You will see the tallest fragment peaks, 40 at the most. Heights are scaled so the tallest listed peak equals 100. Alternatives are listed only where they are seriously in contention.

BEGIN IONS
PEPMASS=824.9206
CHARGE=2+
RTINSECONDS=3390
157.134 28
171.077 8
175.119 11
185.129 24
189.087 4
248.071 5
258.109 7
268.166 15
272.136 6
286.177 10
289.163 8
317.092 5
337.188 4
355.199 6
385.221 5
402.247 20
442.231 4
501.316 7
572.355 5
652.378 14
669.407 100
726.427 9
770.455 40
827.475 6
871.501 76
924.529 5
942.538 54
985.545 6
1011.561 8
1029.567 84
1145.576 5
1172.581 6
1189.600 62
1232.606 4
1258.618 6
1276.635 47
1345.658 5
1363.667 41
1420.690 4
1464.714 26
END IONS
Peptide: AITSSC[Carbamidomethyl]SATTPAVLNR
Confidence: 0.99
Not ruled out: none close
Precursor error: +1.0 ppm; Intensity explained: 94%; Bond coverage: 14 of 15; Precursor neutral mass: 1647.827 Da
Peak labels: [(175.119, "y1+"), (289.163, "y2+"), (402.247, "y3+"), (501.316, "y4+"), (572.355, "y5+"), (669.407, "y6+"), (770.455, "y7+"), (871.501, "y8+"), (942.538, "y9+"), (1029.567, "y10+"), (1189.600, "y11+"), (1276.635, "y12+"), (1363.667, "y13+"), (1464.714, "y14+"), (185.129, "b2+"), (286.177, "b3+"), (272.136, "y2-NH3+"), (385.221, "y3-NH3+"), (652.378, "y6-NH3+"), (924.529, "y9-H2O+"), (1011.561, "y10-H2O+"), (1172.581, "y11-NH3+"), (1258.618, "y12-H2O+"), (1345.658, "y13-H2O+"), (268.166, "b3-H2O+"), (355.199, "b4-H2O+"), (442.231, "b5-H2O+"), (157.134, "a2+"), (171.077, "int TS-H2O"), (189.087, "int TS"), (248.071, "int SC[Carbamidomethyl]")]

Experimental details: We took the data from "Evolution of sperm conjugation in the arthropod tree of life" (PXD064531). Recorded for this sample: organism: Cuerna striata; material: spermatostyles (pooled from several males); extract: SDS-PAGE gel slice, in-gel tryptic digest; fraction: gel slice 3. Digested with trypsin. These spectra were measured on Orbitrap Fusion Lumos.